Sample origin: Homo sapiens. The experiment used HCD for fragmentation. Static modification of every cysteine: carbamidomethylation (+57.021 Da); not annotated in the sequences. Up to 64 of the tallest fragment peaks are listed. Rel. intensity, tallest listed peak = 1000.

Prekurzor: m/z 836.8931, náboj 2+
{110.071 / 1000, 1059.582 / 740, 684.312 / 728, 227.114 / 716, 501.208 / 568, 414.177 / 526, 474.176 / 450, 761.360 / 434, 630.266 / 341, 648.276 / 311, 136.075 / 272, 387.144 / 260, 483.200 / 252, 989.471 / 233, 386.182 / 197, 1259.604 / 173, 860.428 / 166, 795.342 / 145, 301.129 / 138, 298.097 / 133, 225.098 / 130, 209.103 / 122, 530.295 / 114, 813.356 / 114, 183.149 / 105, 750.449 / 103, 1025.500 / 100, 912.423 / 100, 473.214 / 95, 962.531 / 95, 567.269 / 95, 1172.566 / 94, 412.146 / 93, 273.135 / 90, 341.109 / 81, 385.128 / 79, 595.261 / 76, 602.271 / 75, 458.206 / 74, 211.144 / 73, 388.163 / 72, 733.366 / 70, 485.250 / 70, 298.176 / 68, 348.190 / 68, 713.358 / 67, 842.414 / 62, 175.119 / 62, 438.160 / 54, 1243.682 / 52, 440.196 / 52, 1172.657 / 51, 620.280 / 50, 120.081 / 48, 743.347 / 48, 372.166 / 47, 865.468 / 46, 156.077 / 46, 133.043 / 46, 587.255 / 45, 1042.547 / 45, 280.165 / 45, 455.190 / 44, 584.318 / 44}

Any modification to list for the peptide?
Yes. Present: acetylation on the N-terminus.

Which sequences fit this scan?
(ac)-AYHSFLVEPISCHA
Probability correct: 0.99

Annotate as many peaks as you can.
110.071 → imm. H
120.081 → imm. F
133.043 → imm. C(cam)
136.075 → imm. Y
183.149 → internal-PI-CO
209.103 → y2-H2O
211.144 → internal-PI
225.098 → internal-HS
227.114 → y2
273.135 → internal-YH-CO
280.165 → internal-PIS-H2O
298.097 → internal-CH
298.176 → internal-PIS
301.129 → internal-YH
348.190 → internal-SFL
372.166 → internal-HSF
385.128 → internal-SCH
386.182 → a3
387.144 → y3
388.163 → internal-YHS
414.177 → b3
458.206 → internal-PISC
473.214 → a4
474.176 → y4
483.200 → b4-H2O
485.250 → internal-HSFL
501.208 → b4
587.255 → y5
595.261 → internal-PISCH
620.280 → a5
630.266 → b5-H2O
648.276 → b5
684.312 → y6
733.366 → a6
743.347 → b6-H2O
761.360 → b6
795.342 → y7-H2O
813.356 → y7
842.414 → b7-H2O
860.428 → b7
912.423 → y8
989.471 → b8
1025.500 → y9
1172.566 → y10
1259.604 → y11